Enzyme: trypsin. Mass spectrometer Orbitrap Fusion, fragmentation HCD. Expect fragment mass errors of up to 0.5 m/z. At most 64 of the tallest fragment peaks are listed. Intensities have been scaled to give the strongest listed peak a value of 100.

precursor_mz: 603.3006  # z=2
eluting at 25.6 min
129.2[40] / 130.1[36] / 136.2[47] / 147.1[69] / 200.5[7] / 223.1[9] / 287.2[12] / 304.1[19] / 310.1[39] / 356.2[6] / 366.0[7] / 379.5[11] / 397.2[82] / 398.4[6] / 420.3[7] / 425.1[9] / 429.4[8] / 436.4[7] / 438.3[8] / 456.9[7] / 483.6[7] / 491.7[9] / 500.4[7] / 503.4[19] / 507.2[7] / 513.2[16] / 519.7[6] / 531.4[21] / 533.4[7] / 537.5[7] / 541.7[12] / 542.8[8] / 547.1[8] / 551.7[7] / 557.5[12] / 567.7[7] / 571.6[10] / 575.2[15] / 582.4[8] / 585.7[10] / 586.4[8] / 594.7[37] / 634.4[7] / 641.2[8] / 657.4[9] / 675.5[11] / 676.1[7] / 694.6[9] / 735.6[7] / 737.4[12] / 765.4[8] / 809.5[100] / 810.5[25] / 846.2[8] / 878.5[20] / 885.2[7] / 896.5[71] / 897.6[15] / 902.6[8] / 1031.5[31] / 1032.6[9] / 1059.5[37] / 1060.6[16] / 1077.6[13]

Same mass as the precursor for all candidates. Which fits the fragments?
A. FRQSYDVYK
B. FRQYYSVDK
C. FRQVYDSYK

C fits best. The b and y ion matches total 7 for A, 5 for B and 11 for C.

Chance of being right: 99%
Peak assignments:
129.2: y1-H2O
136.2: imm(Y)
147.1: y1
287.2: b2-NH3
304.1: b2
310.1: y2
397.2: y3
398.4: y3 isotope
531.4: b4
594.7: p-H2O++
675.5: y5
694.6: b5
809.5: b6
810.5: b6 isotope
878.5: b7-H2O
896.5: b7
897.6: b7 isotope
902.6: y7
1059.5: b8
1060.6: b8 isotope